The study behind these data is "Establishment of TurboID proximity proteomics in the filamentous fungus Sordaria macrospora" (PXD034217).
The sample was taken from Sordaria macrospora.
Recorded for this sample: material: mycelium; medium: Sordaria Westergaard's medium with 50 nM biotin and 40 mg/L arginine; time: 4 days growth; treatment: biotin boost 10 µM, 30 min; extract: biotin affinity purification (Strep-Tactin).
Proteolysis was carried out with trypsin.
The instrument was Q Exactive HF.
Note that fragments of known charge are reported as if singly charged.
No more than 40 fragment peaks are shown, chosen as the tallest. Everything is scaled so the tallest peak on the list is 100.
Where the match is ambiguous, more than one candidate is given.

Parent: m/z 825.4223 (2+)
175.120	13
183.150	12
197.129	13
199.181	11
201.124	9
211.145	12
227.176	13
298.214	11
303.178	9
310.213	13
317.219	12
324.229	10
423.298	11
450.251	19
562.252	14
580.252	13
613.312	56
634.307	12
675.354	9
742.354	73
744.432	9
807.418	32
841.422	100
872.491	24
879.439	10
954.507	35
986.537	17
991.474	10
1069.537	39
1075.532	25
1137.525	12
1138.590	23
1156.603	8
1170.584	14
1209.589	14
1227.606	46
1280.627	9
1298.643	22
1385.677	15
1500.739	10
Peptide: VPILGTYQNTSAGTDI, probability 0.90
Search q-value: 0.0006
From protein: Rho-GTPase-activating protein 8 (SMACR_06590, A0A8S9A0T3)
Position in protein: 225-240
Observed mass: 1648.830 Da
Labelled peaks:
197.129,b2
310.213,b3
423.298,b4
744.432,b7
872.491,b8
986.537,b9
1156.603,b11-18
1500.739,b15-18